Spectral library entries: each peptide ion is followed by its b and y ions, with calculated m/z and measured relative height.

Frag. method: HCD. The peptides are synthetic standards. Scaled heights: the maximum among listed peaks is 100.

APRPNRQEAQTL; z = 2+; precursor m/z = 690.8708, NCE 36
132.102 -- 11 = y1,
233.150 -- 28 = y2,
325.198 -- 41 = b3,
346.701 -- 13 = b6++,
410.730 -- 9 = b7++,
475.252 -- 43 = b8++,
510.770 -- 20 = b9++,
536.294 -- 9 = b5,
561.288 -- 13 = y5,
574.800 -- 24 = b10++,
606.826 -- 22 = y10++,
625.323 -- 11 = b11++,
655.352 -- 11 = y11++,
692.395 -- 7 = b6,
1056.543 -- 100 = y9

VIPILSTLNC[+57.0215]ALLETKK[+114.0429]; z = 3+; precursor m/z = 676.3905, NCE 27
213.160 -- 22 = b2,
261.156 -- 6 = y1,
366.716 -- 7 = y5++,
389.251 -- 6 = y2,
423.258 -- 4 = y6++,
458.777 -- 1 = y7++,
490.298 -- 16 = y3,
536.381 -- 1 = b5,
538.792 -- 2 = y8++,
595.814 -- 2 = y9++,
619.341 -- 36 = y4,
652.356 -- 2 = y10++,
702.879 -- 2 = y11++,
732.425 -- 42 = y5,
746.395 -- 6 = y12++,
802.937 -- 18 = y13++,
845.509 -- 22 = y6,
859.479 -- 2 = y14++,
908.006 -- 100 = y15++,
916.546 -- 7 = y7,
964.548 -- 2 = y16++,
1076.577 -- 5 = y8,
1190.620 -- 4 = y9,
1303.704 -- 2 = y10,
1404.752 -- 2 = y11

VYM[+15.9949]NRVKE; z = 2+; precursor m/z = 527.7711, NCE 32
148.060 -- 14 = y1,
263.139 -- 32 = b2,
276.155 -- 28 = y2,
340.663 -- 7 = b5++,
396.705 -- 16 = y6++,
410.174 -- 4 = b3,
454.245 -- 11 = b7++,
478.237 -- 100 = y7++,
531.325 -- 4 = y4,
645.368 -- 73 = y5,
680.318 -- 30 = b5,
779.387 -- 24 = b6,
792.403 -- 95 = y6,
907.482 -- 6 = b7,
955.467 -- 41 = y7

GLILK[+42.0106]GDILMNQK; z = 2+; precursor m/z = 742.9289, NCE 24
147.113 -- 4 = y1,
171.113 -- 5 = b2,
275.171 -- 5 = y2,
284.197 -- 41 = b3,
389.214 -- 18 = y3,
397.281 -- 19 = b4,
520.255 -- 16 = y4,
544.792 -- 9 = y9++,
567.386 -- 26 = b5,
601.334 -- 44 = y10++,
624.408 -- 2 = b6,
633.339 -- 13 = y5,
657.876 -- 22 = y11++,
739.435 -- 4 = b7,
746.423 -- 6 = y6,
852.519 -- 8 = b8,
861.450 -- 11 = y7,
918.471 -- 100 = y8,
965.603 -- 8 = b9,
1088.577 -- 52 = y9,
1096.643 -- 6 = b10,
1201.661 -- 33 = y10,
1210.686 -- 1 = b11,
1314.745 -- 2 = y11,
1338.745 -- 2 = b12

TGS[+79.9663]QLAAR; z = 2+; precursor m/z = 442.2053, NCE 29
159.076 -- 28 = b2,
175.119 -- 34 = y1,
246.156 -- 28 = y2,
317.193 -- 99 = y3,
326.075 -- 6 = b3,
430.277 -- 100 = y4,
558.336 -- 35 = y5,
725.334 -- 9 = y6,
782.356 -- 4 = y7

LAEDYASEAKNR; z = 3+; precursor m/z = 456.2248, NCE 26
175.119 -- 2 = y1,
185.128 -- 25 = b2,
244.651 -- 2 = y4++,
289.162 -- 5 = y2,
314.171 -- 2 = b3,
352.688 -- 6 = y6++,
388.206 -- 10 = y7++,
417.257 -- 5 = y3,
429.198 -- 1 = b4,
469.738 -- 26 = y8++,
488.294 -- 12 = y4,
527.252 -- 31 = y9++,
591.773 -- 93 = y10++,
617.337 -- 8 = y5,
627.291 -- 100 = y11++,
704.369 -- 27 = y6,
775.406 -- 20 = y7,
938.469 -- 6 = y8,
1053.496 -- 5 = y9